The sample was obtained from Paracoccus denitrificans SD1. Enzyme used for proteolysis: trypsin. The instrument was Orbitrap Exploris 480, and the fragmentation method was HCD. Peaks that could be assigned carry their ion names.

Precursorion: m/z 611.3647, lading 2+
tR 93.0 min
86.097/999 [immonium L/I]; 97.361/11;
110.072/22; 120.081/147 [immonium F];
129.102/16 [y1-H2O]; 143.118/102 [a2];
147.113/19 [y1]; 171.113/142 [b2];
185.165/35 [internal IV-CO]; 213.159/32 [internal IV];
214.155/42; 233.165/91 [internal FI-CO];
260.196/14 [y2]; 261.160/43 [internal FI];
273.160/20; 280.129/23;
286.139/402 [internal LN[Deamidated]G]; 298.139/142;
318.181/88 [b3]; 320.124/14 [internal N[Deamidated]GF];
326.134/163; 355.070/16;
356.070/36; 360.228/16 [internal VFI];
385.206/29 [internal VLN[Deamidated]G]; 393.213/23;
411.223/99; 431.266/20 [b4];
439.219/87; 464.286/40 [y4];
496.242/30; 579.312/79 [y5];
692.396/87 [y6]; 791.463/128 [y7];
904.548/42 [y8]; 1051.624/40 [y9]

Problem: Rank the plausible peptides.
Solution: AVFIVLN[Deamidated]GFIK
Reliability: 99%

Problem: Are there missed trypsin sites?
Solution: Missed cleavages: none.